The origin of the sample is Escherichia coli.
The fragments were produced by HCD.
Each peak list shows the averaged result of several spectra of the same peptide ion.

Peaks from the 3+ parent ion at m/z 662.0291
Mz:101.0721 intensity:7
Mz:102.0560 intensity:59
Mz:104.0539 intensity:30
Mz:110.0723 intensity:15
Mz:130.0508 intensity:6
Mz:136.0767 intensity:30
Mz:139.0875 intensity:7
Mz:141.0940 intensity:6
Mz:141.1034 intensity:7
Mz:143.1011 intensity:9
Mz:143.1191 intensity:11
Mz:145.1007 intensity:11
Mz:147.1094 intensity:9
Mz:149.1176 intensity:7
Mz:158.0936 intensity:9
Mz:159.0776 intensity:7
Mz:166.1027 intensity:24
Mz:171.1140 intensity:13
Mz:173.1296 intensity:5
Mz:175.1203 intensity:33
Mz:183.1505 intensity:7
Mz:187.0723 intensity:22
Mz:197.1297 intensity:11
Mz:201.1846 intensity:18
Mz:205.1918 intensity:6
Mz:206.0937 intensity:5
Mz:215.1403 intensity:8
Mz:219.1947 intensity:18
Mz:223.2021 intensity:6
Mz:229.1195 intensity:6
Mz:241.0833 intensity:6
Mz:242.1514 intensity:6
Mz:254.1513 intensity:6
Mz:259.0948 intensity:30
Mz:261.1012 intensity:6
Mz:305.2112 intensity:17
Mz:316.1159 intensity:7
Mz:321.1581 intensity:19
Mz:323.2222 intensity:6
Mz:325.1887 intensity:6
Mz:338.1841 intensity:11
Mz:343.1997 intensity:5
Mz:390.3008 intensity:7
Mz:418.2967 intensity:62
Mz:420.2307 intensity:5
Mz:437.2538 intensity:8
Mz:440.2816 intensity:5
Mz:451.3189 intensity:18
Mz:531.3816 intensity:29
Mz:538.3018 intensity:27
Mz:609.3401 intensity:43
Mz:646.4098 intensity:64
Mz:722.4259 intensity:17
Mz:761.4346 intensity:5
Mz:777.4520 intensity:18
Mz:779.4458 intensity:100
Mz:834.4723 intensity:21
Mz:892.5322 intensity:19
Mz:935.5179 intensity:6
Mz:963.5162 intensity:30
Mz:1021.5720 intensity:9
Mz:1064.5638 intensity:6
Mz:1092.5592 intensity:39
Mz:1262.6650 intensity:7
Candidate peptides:
#1 [iTRAQ8plex]-LIDMGEEIGLATVYR (secure)
Elemental formula: C81[13C]7H146N21[15N]O27S; Calculated mass: 1983.0654 Da; Share of listed intensity explained: 78%; Order not shown by the fragments: none
Matched peaks: 779.4458 y7; 646.4098 b3; 418.2967 b1; 102.0560 E immonium; 609.3401 y5; 1092.5592 b7; 175.1203 y1; 259.0948 internal-EE; 963.5162 b6; 136.0767 Y immonium; 104.0539 M immonium; 531.3816 b2; 538.3018 y4; 187.0723 internal-GE; 834.4723 b5; 892.5322 y8; 321.1581 y2-NH3; 777.4520 b4; 722.4259 y6; 305.2112 cleaved tag; 171.1140 internal-IG; 338.1841 y2; 143.1191 internal-IG-CO; 1021.5720 y9; 158.0936 y1-NH3; 437.2538 y3; 390.3008 a1; 159.0776 internal-GE-CO; 1262.6650 b9; 316.1159 internal-GEE; 241.0833 internal-EE-H2O; 229.1195 internal-ID; 242.1514 internal-GLA; 1064.5638 a7; 935.5179 a6; 761.4346 y7-H2O; 420.2307 y3-NH3; 343.1997 internal-GLAT